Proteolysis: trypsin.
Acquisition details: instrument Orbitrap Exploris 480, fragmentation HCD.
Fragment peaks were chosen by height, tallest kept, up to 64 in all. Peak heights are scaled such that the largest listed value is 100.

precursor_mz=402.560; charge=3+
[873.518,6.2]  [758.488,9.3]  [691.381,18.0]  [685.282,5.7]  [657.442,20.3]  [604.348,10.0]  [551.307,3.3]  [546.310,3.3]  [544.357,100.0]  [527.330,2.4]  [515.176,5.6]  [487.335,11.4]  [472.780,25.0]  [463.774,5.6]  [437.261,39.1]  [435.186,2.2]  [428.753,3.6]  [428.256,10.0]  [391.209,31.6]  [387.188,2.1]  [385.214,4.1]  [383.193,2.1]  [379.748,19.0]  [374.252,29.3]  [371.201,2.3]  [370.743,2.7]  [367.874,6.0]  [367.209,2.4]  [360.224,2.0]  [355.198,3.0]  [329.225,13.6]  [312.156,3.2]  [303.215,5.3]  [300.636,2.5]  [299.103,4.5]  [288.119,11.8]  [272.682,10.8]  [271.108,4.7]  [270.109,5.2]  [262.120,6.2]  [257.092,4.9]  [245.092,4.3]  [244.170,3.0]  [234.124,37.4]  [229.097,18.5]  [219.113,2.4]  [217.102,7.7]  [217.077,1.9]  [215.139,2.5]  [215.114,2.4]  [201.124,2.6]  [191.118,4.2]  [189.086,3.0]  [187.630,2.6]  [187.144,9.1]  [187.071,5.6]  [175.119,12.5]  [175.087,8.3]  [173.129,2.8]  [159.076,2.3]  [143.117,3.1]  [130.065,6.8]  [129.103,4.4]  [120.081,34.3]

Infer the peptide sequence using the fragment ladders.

Precursor (3+) at m/z 402.560: neutral mass 1204.658 Da.

The y ions, taken from the C-terminus, build up from water plus a proton (19.018):
y1 175.119: +156.101 = R
y2 303.215: +128.096 = K
y3 374.252: +71.037 = A
y4 487.335: +113.083 = L/I
y5 544.357: +57.022 = G
y6 657.442: +113.085 = L/I
y7 758.488: +101.046 = T
y8 873.518: +115.030 = D
Mass difference, last y ion to MH+: 332.15 = a gap (residues unknown)

So far the sequence reads {332.15}DTLGLAKR, with masses in place of the unread parts. Any L could be I.

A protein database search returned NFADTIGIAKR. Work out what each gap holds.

332.15 = NFA (calculated 332.148)
The peptide's calculated mass is 1204.656 Da.

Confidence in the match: 0.99
Labelled peaks: 120.081 (imm(F)), 159.076 (AD-CO internal), 175.119 (y(1)), 187.071 (AD internal), 187.144 (TI-CO internal), 187.630 (y(3)(2+)), 191.118 (FA-CO internal), 215.139 (TI internal), 219.113 (FA internal), 234.124 (a(2)), 244.170 (y(4)(2+)), 245.092 (b(2)-NH3), 262.120 (b(2)), 270.109 (ADT-H2O internal), 272.682 (y(5)(2+)), 288.119 (ADT internal), 303.215 (y(2)), 329.225 (y(6)(2+)), 370.743 (y(7)-H2O(2+)), 374.252 (y(3)), 379.748 (y(7)(2+)), 387.188 (DTIG internal), 428.256 (y(8)-H2O(2+)), 428.753 (y(8)-NH3(2+)), 435.186 (FADT internal), 437.261 (y(8)(2+)), 463.774 (y(9)-H2O(2+)), 472.780 (y(9)(2+)), 487.335 (y(4)), 527.330 (y(5)-NH3), 544.357 (y(5)), 546.310 (y(10)(2+)), 657.442 (y(6)), 758.488 (y(7)), 873.518 (y(8))